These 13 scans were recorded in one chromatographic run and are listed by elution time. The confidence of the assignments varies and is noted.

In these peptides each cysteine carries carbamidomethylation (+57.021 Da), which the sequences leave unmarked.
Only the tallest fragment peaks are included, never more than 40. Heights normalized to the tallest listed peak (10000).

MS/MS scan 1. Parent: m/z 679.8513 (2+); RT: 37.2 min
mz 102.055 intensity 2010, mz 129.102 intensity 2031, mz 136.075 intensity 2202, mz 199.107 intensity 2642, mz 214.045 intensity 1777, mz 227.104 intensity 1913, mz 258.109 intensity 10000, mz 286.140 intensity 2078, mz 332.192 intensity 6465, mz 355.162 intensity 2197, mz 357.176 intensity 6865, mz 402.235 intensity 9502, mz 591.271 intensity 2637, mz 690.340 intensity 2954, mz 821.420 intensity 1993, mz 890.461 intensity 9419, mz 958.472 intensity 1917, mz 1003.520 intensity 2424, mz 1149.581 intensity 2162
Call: no confident match

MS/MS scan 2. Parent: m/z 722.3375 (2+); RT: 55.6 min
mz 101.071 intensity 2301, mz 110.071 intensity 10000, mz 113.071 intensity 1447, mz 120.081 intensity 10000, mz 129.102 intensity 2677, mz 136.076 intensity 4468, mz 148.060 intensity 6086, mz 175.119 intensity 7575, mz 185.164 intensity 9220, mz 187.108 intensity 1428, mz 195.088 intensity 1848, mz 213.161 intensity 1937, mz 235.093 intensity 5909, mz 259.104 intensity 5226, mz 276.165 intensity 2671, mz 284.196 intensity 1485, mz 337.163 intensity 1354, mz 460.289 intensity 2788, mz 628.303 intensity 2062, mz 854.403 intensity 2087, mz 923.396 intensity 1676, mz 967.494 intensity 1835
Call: no peptide assigned

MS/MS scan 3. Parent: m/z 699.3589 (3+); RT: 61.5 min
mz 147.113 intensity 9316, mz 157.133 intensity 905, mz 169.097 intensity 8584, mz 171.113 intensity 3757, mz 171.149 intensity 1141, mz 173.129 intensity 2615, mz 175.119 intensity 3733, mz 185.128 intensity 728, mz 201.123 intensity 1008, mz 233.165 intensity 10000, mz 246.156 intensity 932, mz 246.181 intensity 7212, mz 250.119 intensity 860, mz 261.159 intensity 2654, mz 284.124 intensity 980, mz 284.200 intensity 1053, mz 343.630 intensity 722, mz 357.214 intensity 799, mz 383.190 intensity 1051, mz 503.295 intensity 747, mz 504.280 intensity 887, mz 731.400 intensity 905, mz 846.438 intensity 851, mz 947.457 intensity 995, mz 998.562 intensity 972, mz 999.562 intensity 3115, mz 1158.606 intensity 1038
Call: no confident match

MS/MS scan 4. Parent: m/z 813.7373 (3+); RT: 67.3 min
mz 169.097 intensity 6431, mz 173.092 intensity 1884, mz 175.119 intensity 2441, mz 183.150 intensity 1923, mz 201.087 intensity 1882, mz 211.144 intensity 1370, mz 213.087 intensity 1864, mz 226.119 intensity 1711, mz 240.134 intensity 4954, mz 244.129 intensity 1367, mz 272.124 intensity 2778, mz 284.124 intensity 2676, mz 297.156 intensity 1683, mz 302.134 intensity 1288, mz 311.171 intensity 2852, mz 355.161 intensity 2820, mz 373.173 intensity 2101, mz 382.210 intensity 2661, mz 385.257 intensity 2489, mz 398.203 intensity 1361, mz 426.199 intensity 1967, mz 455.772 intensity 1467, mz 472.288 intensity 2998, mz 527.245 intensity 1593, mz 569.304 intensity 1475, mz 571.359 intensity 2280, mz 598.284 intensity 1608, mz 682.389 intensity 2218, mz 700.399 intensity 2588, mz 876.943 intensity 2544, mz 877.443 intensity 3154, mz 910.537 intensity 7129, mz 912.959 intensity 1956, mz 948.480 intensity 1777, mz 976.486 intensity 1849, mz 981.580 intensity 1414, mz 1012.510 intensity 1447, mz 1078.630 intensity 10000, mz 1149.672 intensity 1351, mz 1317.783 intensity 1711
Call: unknown

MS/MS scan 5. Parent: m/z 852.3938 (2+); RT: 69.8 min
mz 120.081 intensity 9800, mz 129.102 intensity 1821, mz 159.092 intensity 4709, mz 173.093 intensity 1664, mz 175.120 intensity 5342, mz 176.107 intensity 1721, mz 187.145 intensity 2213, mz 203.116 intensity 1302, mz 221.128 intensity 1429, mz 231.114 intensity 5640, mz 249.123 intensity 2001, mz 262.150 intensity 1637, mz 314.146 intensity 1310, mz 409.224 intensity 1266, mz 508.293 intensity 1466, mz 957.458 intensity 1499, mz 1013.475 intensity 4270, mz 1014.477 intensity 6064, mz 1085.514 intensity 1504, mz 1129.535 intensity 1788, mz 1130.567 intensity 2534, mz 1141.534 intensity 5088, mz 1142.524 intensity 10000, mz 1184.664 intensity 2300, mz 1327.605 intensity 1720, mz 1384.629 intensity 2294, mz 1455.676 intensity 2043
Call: no peptide assigned

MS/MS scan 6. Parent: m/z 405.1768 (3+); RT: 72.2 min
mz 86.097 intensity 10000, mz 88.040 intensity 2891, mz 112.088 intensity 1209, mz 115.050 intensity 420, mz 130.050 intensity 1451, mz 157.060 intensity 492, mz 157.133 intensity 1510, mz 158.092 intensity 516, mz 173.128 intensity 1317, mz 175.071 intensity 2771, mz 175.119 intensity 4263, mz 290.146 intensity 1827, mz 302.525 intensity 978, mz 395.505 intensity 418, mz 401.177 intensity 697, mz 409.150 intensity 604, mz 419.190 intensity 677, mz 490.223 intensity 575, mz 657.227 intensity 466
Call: not identified

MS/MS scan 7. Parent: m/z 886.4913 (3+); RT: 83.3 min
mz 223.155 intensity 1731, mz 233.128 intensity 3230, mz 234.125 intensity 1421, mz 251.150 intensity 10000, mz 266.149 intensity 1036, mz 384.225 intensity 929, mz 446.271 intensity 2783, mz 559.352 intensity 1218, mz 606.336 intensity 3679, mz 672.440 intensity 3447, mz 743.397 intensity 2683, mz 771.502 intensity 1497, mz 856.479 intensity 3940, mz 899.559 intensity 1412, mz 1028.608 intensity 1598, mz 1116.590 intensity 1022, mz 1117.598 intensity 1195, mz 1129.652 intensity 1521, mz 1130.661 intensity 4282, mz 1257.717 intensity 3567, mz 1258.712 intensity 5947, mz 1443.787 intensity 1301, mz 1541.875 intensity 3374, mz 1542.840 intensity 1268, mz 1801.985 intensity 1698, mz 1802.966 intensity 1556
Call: unassigned

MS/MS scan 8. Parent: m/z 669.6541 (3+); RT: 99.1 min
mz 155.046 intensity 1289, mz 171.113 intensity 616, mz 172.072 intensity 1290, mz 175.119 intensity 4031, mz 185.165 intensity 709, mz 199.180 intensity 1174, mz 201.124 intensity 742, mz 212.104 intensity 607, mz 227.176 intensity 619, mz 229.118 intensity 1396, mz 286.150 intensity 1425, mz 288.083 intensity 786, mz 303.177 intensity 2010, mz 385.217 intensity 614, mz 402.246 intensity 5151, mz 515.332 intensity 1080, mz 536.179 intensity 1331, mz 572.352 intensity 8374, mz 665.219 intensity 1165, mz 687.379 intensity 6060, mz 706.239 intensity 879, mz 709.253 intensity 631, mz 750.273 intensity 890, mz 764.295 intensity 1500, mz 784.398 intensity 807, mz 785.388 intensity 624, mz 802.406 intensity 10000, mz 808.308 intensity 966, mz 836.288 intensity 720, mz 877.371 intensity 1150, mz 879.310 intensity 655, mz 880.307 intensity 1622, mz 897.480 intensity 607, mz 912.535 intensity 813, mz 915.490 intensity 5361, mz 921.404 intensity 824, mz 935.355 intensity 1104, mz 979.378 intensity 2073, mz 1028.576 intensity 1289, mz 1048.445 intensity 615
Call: not identified

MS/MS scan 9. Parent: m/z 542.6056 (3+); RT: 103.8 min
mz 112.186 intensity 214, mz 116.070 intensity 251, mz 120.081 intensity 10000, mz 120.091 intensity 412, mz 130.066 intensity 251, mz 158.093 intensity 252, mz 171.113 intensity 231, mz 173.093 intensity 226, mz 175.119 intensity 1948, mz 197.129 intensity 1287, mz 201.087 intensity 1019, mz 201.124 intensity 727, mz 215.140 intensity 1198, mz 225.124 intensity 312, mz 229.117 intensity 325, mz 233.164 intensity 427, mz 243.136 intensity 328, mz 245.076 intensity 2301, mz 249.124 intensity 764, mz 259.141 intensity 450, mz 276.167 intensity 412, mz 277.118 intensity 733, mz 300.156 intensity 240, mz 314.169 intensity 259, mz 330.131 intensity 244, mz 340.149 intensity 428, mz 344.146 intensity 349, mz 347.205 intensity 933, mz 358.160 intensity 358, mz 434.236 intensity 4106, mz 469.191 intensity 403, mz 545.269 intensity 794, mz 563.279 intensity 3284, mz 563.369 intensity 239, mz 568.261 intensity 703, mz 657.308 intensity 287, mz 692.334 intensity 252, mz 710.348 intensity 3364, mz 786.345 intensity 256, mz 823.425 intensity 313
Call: VFLSTNSAWGESATR (65%)
Identified fragments: 120.08 is imm(F); 158.09 is y1-NH3; 173.09 is internal AT; 175.12 is y1; 201.12 is internal LS; 259.14 is y2-NH3; 276.17 is y2; 347.21 is y3; 434.24 is y4; 545.27 is y5-H2O; 563.28 is y5

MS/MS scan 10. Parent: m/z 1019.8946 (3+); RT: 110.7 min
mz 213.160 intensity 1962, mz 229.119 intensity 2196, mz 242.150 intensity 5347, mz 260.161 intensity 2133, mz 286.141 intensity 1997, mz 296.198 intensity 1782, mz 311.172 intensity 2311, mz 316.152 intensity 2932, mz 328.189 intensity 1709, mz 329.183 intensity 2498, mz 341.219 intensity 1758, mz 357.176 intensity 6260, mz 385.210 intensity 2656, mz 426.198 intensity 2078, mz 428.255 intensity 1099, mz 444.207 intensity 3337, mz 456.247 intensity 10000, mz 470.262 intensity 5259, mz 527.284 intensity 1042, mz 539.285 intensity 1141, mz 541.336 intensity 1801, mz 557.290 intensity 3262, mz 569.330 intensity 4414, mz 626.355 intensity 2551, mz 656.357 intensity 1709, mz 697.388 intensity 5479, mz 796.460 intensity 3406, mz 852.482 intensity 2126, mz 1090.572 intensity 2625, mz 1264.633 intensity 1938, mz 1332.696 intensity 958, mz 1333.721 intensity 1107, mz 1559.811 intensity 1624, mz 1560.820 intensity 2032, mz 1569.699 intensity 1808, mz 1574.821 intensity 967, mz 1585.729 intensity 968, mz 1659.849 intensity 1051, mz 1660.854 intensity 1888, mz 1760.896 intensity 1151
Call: unassigned
Several fragments fit a peptide of similar m/z: AVVDAIGAVQTGPGDRPVEPVVLQSIDIVAA (3+), giving 260.16 is y3; 385.21 is b4; 456.25 is b5; 569.33 is b6; 626.36 is b7; 697.39 is b8; 796.46 is b9

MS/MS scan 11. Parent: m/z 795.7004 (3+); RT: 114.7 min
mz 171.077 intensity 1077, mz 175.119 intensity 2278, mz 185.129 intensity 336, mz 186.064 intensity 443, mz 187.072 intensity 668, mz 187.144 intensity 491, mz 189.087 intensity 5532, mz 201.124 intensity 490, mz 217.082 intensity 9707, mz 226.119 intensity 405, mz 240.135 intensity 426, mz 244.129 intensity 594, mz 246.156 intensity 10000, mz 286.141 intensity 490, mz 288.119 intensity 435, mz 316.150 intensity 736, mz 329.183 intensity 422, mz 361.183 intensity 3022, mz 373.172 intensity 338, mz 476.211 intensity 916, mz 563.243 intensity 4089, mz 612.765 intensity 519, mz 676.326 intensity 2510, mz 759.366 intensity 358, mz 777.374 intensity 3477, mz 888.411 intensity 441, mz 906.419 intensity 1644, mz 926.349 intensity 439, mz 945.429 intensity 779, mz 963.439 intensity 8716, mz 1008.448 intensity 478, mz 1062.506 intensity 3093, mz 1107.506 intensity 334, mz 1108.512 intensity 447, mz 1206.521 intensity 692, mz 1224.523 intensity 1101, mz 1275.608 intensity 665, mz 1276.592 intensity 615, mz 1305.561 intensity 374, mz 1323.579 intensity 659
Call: unknown

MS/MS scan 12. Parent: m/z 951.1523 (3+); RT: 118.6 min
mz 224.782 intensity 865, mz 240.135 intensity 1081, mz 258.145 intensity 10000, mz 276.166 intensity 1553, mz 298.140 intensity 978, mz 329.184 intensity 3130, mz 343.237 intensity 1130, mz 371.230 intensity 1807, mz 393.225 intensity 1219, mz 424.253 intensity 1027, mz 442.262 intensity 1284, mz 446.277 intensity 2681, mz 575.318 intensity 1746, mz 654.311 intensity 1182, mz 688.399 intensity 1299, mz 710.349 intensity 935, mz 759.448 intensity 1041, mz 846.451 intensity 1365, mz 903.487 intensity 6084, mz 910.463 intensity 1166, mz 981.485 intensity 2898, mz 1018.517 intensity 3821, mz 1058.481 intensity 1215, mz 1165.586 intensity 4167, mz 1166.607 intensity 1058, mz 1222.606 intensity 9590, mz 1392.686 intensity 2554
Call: not identified

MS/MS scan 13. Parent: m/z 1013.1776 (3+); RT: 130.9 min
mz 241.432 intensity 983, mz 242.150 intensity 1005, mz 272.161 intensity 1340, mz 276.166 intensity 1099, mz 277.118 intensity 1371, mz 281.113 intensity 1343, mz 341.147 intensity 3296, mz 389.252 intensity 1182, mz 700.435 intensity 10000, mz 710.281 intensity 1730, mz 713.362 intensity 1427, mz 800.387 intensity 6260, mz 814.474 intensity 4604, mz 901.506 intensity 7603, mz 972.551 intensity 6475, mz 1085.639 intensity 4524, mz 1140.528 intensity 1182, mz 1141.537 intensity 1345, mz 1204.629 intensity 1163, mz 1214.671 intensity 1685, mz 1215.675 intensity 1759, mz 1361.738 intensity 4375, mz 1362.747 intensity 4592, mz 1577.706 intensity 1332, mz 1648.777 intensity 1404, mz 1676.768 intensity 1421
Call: unknown
Several fragments fit a peptide of similar m/z: RLEENASPENFMSAVFELASNPTLLTR (3+), giving 276.17 is y2; 389.25 is y3; 700.44 is y6; 713.36 is b6; 800.39 is b7; 814.47 is y7; 901.51 is y8; 972.55 is y9; 1140.53 is b10; 1214.67 is y11; 1361.74 is y12

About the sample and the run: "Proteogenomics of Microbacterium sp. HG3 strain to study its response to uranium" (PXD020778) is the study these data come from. The sample was taken from Microbacterium sp. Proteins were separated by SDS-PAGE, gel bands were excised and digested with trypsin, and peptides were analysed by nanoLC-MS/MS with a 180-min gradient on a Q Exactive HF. Recorded for this sample: strain: HG3. Digestion was done with trypsin. Acquired on Q Exactive HF.